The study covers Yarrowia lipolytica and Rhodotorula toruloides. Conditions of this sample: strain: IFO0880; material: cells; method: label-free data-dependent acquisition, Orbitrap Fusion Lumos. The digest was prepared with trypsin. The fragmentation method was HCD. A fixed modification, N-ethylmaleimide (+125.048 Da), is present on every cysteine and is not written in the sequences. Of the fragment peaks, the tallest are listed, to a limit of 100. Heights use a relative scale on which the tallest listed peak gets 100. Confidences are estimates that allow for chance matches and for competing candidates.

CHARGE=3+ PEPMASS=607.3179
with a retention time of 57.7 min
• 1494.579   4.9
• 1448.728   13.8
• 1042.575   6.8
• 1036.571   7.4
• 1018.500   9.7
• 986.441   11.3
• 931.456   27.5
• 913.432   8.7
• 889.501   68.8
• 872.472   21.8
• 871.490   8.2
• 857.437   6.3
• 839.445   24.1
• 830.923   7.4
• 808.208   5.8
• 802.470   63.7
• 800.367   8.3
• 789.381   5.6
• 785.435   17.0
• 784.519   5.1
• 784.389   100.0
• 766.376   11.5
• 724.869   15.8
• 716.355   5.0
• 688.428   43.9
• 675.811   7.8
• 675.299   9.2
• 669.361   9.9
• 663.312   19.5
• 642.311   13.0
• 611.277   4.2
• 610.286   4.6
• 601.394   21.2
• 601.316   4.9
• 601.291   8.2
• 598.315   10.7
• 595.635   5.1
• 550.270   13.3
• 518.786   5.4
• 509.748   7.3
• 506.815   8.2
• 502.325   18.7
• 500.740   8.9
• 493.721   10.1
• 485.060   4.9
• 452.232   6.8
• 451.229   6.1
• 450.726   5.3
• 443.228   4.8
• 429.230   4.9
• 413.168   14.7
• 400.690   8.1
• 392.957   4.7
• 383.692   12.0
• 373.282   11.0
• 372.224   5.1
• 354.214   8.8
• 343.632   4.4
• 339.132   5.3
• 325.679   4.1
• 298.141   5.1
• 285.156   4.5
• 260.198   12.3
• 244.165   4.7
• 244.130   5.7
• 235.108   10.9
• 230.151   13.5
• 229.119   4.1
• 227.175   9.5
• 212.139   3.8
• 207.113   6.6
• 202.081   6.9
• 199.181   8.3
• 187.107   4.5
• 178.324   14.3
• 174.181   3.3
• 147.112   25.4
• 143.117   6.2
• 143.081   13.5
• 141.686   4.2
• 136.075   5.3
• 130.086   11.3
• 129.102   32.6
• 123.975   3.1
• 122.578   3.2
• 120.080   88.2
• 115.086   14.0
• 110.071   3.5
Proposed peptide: AATKPEADFSNSVELLK 99%
Molecular formula: C80H130N20O28 | Monoisotopic mass: 1818.9363 Da | Precursor error: -2.5 ppm | Share of listed intensity explained: 75% | Bonds covered: 14 of 16 | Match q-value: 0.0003 | Precursor neutral mass: 1818.932 Da | Order not shown by the fragments: P5-E6
Assigned peaks: {"147.112": "y(1)", "260.198": "y(2)", "373.282": "y(3)", "502.325": "y(4)", "601.394": "y(5)", "688.428": "y(6)", "802.470": "y(7)", "889.501": "y(8)", "1036.571": "y(9)", "518.786": "y(9)^2", "1448.728": "y(13)", "724.869": "y(13)^2", "839.445": "y(15)^2", "143.081": "b(2)", "244.130": "b(3)", "372.224": "b(4)", "598.315": "b(6)", "669.361": "b(7)", "784.389": "b(8)", "931.456": "b(9)", "509.748": "b(10)^2", "610.286": "b(12)^2", "129.102": "y(1)-H2O", "130.086": "y(1)-NH3", "785.435": "y(7)-NH3", "871.490": "y(8)-H2O", "872.472": "y(8)-NH3", "716.355": "y(13)-NH3^2", "830.923": "y(15)-NH3^2", "354.214": "b(4)-H2O", "766.376": "b(8)-H2O", "383.692": "b(8)-H2O^2", "500.740": "b(10)-H2O^2", "115.086": "a(2)", "601.316": "parent-H2O^3", "187.107": "internal-SV", "199.181": "internal-LL-CO", "202.081": "internal-SN", "207.113": "internal-FS-CO", "212.139": "internal-TK-H2O", "227.175": "internal-LL", "229.119": "internal-VE", "230.151": "internal-TK", "235.108": "internal-FS", "298.141": "internal-PEA", "413.168": "internal-PEAD", "120.080": "imm F"}